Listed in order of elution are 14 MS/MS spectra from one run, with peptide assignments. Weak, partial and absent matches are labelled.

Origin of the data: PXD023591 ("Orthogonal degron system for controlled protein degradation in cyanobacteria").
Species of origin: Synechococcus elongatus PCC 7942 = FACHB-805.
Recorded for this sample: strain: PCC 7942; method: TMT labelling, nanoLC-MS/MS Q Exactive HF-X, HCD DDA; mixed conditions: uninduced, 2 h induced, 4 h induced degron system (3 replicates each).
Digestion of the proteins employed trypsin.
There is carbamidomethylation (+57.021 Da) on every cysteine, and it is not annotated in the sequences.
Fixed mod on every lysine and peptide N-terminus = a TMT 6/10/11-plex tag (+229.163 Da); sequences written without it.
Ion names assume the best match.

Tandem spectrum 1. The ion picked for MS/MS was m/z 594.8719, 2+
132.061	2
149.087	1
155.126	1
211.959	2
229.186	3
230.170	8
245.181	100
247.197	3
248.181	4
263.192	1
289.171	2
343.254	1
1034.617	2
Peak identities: 343.25 b1+ +L, 230.17 tag ion
Leading candidate: LVAEGNK (0.60)

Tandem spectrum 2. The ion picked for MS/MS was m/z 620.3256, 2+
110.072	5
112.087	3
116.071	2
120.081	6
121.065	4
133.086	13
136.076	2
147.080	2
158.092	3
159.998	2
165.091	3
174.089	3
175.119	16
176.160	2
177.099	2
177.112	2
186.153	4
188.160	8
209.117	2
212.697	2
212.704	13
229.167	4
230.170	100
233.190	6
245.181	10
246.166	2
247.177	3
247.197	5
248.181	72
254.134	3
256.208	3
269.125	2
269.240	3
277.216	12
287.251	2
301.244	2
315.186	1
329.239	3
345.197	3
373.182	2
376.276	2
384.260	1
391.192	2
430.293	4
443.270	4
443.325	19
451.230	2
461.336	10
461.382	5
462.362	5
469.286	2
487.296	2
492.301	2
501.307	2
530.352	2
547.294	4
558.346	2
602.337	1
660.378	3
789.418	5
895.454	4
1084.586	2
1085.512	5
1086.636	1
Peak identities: 175.12 y1+ +R, 451.23 y3+ +FE, 895.45 y7+, 345.20 b1+ +D, 547.29 b3+ +TT, 660.38 b4+ +L, 789.42 b5+ +E, 158.09 y1-NH3+, 112.09 imm. R-NH3, 120.08 imm. F, 230.17 tag ion
Leading candidate: DTTLEFER (0.90)

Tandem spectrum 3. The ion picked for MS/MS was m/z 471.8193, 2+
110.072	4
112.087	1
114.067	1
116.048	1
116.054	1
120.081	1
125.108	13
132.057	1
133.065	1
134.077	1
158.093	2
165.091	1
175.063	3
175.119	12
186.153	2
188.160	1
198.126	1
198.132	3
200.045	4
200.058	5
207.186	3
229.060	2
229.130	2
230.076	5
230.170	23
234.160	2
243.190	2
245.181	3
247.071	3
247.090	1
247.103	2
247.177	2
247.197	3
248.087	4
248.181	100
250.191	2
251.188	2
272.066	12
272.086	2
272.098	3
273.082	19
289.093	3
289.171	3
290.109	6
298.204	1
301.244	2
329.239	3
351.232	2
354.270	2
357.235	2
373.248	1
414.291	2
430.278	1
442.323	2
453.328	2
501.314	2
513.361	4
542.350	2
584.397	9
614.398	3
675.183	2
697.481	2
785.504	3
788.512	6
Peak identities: 175.12 y1+ +R, 430.28 y4+ +ALA, 501.31 y5+ +A, 614.40 y6+ +I, 329.24 b1+ +V, 442.32 b2+ +I, 513.36 b3+ +A, 584.40 b4+ +A, 697.48 b5+ +L, 158.09 y1-NH3+, 229.13 y2-NH3+, 301.24 a1+, 112.09 imm. R-NH3, 230.17 tag ion
Leading candidate: VIAALAR (0.90)

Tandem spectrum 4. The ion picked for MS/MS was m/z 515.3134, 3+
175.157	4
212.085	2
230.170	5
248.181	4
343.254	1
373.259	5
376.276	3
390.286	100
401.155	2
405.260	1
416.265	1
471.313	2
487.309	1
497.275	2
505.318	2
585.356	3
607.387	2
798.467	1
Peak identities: 376.28 y1+ +K, 505.32 y2+ +E, 343.25 b1+ +L, 471.31 b2+ +Q, 585.36 b3+ +N, 798.47 b5+ +VN, 487.31 y2-H2O+, 230.17 tag ion
Leading candidate: LQNVNLQEK (0.90)

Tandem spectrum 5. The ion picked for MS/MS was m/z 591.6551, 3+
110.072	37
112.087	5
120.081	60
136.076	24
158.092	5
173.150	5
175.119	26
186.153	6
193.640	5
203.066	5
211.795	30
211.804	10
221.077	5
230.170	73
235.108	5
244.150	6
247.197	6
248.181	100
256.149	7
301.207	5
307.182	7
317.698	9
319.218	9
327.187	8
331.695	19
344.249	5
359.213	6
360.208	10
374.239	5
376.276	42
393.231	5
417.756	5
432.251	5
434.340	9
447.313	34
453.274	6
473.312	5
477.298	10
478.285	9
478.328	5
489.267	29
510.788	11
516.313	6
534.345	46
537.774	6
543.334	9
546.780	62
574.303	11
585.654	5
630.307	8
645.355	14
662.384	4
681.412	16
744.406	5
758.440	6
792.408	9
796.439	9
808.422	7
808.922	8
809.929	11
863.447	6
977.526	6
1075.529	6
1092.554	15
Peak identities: 376.28 y1+ +K, 447.31 y2+ +A, 534.35 y3+ +S, 681.41 y4+ +F, 796.44 y5+ +D, 193.64 b1++ +R, 662.38 b3+ +FE, 331.70 b3++, 977.53 b6+ +LSD, 489.27 b6++, 1092.55 b7+ +D, 546.78 b7++, 516.31 b2-NH3+, 645.36 b3-NH3+, 758.44 b4-NH3+, 1075.53 b7-NH3+, 537.77 b7-H2O++, 585.65 parent-H2O+++, 203.07 internal SD, 235.11 internal FS, 112.09 imm. R-NH3, 120.08 imm. F, 230.17 tag ion
Leading candidate: RFELSDDFSAK (0.99)

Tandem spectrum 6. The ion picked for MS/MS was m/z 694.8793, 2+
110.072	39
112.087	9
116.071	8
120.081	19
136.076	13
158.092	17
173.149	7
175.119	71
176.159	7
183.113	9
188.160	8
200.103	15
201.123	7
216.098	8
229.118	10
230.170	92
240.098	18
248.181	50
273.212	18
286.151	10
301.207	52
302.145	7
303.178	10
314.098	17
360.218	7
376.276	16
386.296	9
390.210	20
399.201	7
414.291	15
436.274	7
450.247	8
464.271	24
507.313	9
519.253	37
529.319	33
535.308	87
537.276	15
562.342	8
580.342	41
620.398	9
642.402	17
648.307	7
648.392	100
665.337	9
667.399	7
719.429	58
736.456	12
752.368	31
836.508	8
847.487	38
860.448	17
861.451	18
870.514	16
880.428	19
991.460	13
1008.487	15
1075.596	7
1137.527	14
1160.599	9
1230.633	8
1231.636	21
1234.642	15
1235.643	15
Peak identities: 175.12 y1+ +R, 390.21 y4+ +AGS, 519.25 y5+ +E, 860.45 y8+ +LID, 301.21 b1+ +A, 414.29 b2+ +I, 529.32 b3+ +D, 642.40 b4+ +L, 870.51 b6+ +ID, 158.09 y1-NH3+, 302.15 y3-NH3+, 273.21 a1+, 386.30 a2+, 216.10 internal AGS, 112.09 imm. R-NH3, 230.17 tag ion, 861.45 y8+ M+1
Leading candidate: AIDLIDEAGSR (0.99)

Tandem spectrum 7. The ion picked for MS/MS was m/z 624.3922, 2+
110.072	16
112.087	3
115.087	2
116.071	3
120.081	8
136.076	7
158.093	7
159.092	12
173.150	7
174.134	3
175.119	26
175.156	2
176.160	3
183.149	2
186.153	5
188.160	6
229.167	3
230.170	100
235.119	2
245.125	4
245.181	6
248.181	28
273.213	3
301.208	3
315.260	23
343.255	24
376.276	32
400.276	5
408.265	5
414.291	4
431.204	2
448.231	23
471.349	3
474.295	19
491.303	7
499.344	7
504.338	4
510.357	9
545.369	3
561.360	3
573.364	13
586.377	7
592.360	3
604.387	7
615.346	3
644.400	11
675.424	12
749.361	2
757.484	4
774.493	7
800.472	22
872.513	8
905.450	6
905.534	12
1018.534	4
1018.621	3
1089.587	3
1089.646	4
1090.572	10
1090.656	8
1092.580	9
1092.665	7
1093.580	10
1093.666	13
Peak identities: 376.28 y1+ +K, 491.30 y2+ +D, 604.39 y3+ +I, 675.42 y4+ +A, 774.49 y5+ +V, 905.53 y6+ +M, 343.26 b1+ +I, 474.30 b2+ +M, 573.36 b3+ +V, 644.40 b4+ +A, 757.48 b5+ +I, 872.51 b6+ +D, 586.38 y3-H2O+, 315.26 a1+, 545.37 a3+, 230.17 tag ion
Leading candidate: IMVAIDK (0.99)

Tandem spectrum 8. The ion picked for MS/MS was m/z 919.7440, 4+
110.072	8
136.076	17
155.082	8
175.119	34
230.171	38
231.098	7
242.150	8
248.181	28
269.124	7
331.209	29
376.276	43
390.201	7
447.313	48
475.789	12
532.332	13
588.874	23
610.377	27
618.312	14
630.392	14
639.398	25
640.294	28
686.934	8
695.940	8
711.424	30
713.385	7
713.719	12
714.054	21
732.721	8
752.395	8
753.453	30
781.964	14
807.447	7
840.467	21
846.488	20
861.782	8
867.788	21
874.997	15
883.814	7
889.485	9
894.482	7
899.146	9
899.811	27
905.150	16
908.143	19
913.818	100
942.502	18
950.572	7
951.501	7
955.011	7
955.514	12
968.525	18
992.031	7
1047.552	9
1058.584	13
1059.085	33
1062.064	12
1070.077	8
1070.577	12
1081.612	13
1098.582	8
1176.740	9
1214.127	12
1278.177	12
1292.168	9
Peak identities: 376.28 y1+ +K, 447.31 y2+ +A, 610.38 y3+ +Y, 711.42 y4+ +T, 840.47 y5+ +E, 968.53 y6+ +Q, 1081.61 y7+ +L, 950.57 b4+, 475.79 b4++, 532.33 b5++ +L, 1176.74 b6+ +L, 588.87 b6++, 639.40 b7++ +T, 695.94 b8++ +I, 753.45 b9++ +D, 781.96 b10++ +G, 846.49 b11++ +E, 875.00 b12++ +G, 955.01 b13++ +C, 1047.55 b15++ +GQ, 951.50 y6-NH3+, 630.39 b7-H2O++, 686.93 b8-H2O++, 136.08 imm. Y, 230.17 tag ion, 955.51 b13++ M+1
Leading candidate: KAYELLTIDGEGCGQTATEVLQETYAK (0.99)

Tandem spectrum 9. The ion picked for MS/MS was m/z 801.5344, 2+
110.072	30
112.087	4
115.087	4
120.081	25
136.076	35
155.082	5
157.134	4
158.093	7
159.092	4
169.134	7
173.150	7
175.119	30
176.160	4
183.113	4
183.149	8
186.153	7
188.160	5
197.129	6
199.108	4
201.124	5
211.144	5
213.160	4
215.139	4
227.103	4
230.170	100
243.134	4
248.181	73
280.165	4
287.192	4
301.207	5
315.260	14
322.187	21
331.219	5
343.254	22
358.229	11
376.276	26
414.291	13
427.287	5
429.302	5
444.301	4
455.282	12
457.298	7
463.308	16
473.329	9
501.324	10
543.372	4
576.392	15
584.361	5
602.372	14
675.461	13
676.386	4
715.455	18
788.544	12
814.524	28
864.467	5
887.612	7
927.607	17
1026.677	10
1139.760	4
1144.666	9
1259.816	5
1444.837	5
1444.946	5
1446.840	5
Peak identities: 376.28 y1+ +K, 463.31 y2+ +S, 576.39 y3+ +I, 675.46 y4+ +V, 788.54 y5+ +I, 887.61 y6+ +V, 1259.82 y10+, 343.25 b1+ +L, 414.29 b2+ +A, 501.32 b3+ +S, 602.37 b4+ +T, 715.46 b5+ +L, 814.52 b6+ +V, 927.61 b7+ +I, 1026.68 b8+ +V, 1139.76 b9+ +I, 584.36 b4-H2O+, 315.26 a1+, 473.33 a3+, 230.17 tag ion
Leading candidate: LASTLVIVISK (0.99)

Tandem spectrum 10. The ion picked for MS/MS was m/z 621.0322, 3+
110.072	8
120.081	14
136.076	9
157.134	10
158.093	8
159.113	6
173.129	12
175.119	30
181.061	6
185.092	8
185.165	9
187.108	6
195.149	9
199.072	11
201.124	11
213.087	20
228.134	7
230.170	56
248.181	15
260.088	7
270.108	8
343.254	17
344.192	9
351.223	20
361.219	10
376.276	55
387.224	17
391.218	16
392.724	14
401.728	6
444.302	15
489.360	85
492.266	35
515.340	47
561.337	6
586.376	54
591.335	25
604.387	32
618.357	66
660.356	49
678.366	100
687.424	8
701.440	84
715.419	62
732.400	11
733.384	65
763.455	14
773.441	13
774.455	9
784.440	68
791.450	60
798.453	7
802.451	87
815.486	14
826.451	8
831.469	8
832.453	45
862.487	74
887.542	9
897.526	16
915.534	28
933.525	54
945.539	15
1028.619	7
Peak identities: 376.28 y1+ +K, 489.36 y2+ +L, 604.39 y3+ +D, 701.44 y4+ +P, 351.22 y4++, 815.49 y5+ +N, 492.27 b2+ +FD, 591.34 b3+ +V, 678.37 b4+ +S, 791.45 b5+ +I, 862.49 b6+ +A, 933.53 b7+ +A, 586.38 y3-H2O+, 798.45 y5-NH3+, 660.36 b4-H2O+, 773.44 b5-H2O+, 763.46 a5+, 159.11 internal VS-CO, 173.13 internal SI-CO, 185.09 internal PD-CO, 187.11 internal VS, 201.12 internal SI, 213.09 internal PD, 228.13 internal LN, 120.08 imm. F, 230.17 tag ion
Leading candidate: FDVSIAALNPDLK (0.99)

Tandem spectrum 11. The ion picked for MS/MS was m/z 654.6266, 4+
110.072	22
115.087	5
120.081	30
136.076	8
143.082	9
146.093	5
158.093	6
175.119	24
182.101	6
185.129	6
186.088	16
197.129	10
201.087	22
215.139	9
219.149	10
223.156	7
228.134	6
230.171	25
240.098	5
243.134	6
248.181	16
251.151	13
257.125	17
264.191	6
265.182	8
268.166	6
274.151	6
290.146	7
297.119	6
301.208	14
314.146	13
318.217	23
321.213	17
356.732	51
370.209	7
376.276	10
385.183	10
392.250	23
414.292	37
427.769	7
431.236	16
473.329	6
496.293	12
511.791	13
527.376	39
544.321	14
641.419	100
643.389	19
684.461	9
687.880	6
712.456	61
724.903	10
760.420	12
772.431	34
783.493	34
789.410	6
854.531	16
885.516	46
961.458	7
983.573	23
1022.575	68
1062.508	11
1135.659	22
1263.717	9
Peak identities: 175.12 y1+ +R, 431.24 y4+ +GQA, 544.32 y5+ +L, 643.39 y6+ +V, 772.43 y7+ +E, 885.52 y8+ +L, 1022.58 y9+ +H, 511.79 y9++, 1135.66 y10+ +I, 1263.72 y11+ +Q, 724.90 y13++ +GQ, 760.42 y14++ +A, 301.21 b1+ +A, 414.29 b2+ +I, 527.38 b3+ +L, 641.42 b4+ +N, 712.46 b5+ +A, 783.49 b6+ +A, 854.53 b7+ +A, 983.57 b8+ +E, 158.09 y1-NH3+, 687.88 y12-NH3++, 684.46 a5+, 115.09 internal AA-CO, 143.08 internal AA, 185.13 internal LA, 186.09 internal NA, 201.09 internal AE, 215.14 internal EL-CO, 223.16 internal IH-CO, 228.13 internal LN, 243.13 internal EL, 251.15 internal IH, 257.13 internal QQ, 314.15 internal GQQ, 370.21 internal QQI, 385.18 internal AGQQ, 110.07 imm. H, 230.17 tag ion
Leading candidate: AILNAAAELAGQQIHLEVLGQAR (0.99)

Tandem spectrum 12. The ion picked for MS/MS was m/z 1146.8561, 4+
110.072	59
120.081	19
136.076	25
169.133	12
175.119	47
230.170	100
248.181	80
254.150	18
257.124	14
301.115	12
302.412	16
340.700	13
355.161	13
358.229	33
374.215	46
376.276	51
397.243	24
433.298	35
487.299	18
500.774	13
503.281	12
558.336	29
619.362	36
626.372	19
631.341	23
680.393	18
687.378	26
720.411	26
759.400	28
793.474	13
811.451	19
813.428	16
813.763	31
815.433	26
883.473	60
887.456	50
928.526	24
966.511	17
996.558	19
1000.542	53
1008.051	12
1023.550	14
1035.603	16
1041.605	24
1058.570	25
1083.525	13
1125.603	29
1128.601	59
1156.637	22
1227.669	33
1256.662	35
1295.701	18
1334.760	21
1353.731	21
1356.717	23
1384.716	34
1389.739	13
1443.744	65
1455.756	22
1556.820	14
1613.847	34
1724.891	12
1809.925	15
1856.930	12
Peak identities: 376.28 y1+ +K, 433.30 y2+ +G, 619.36 y4+ +GE, 720.41 y5+ +T, 883.47 y6+ +Y, 996.56 y7+ +I, 1125.60 y8+ +E, 1295.70 y10+ +GI, 358.23 b2+ +GA, 680.39 b5+ +PPQ, 793.47 b6+ +L, 1035.60 b8+ +LE, 1334.76 b11+ +IAD, 966.51 b16++, 1058.57 b18++ +IA, 813.43 b21+++ +HAN, 1384.72 b38+++, 254.15 internal PVG, 110.07 imm. H, 136.08 imm. Y, 230.17 tag ion, 813.76 b21+++ M+1
Leading candidate: GAPPQLLEIADLHSEMIAHANPAVAPVGMEGIEIYTGEGK (0.90)

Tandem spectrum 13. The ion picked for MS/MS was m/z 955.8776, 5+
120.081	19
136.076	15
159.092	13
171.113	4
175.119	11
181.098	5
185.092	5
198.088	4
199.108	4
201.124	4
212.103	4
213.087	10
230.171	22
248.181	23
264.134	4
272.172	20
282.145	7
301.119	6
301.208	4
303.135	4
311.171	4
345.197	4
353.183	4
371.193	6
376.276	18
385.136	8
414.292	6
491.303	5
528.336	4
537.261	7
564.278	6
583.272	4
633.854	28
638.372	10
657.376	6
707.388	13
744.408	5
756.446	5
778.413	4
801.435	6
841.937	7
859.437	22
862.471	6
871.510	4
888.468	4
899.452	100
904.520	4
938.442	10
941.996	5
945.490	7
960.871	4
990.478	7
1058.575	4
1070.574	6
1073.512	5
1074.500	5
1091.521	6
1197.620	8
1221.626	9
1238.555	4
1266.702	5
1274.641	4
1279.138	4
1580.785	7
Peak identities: 175.12 y1+ +R, 272.17 y2+ +P, 564.28 y4+ +YE, 778.41 y6+ +TI, 938.44 y7+ +C, 1580.79 y13+, 1221.63 y18++, 1279.14 y19++ +D, 301.21 b1+ +A, 414.29 b2+ +I, 528.34 b3+ +N, 657.38 b4+ +E, 744.41 b5+ +S, 859.44 b6+ +D, 990.48 b7+ +M, 1091.52 b8+ +T, 1238.56 b9+ +M(+15.99), 583.27 y9-NH3++, 1073.51 b8-H2O+, 1074.50 b8-NH3+, 371.19 internal PTTA, 862.47 internal PFMKE, 120.08 imm. F, 136.08 imm. Y, 159.09 imm. W, 230.17 tag ion
Leading candidate: AINESDMTM(+15.99)VPDPTTAWIDPFMKEPTLSMICTIYEPR (0.90)

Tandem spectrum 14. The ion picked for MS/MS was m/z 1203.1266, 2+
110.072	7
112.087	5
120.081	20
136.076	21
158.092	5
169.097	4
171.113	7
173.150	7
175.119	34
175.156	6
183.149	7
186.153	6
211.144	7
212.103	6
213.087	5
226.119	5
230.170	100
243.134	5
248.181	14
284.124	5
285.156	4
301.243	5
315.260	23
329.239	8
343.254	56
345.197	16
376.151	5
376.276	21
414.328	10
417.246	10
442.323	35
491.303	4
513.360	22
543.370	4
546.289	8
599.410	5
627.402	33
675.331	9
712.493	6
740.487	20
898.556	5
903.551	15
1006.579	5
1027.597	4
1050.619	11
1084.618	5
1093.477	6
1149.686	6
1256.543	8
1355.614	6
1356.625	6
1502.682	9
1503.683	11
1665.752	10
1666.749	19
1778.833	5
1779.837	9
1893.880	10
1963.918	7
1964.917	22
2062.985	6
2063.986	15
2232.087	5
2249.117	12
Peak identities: 175.12 y1+ +R, 417.25 y3+ +LE, 546.29 y4+ +E, 675.33 y5+ +E, 1093.48 y9+, 1256.54 y10+ +Y, 1355.61 y11+ +V, 1502.68 y12+ +F, 1665.75 y13+ +Y, 1778.83 y14+ +L, 1963.92 y16+ +AN, 2062.99 y17+ +V, 343.25 b1+ +L, 442.32 b2+ +V, 513.36 b3+ +A, 627.40 b4+ +N, 740.49 b5+ +L, 903.55 b6+ +Y, 1050.62 b7+ +F, 1149.69 b8+ +V, 158.09 y1-NH3+, 315.26 a1+, 414.33 a2+, 599.41 a4+, 712.49 a5+, 171.11 internal VA, 243.13 internal EL, 285.16 internal VAN, 112.09 imm. R-NH3, 120.08 imm. F, 136.08 imm. Y, 230.17 tag ion, 1356.63 y11+ M+1, 1503.68 y12+ M+1, 1666.75 y13+ M+1, 1779.84 y14+ M+1
Leading candidate: LVANLYFVYSAMEEELER (0.99)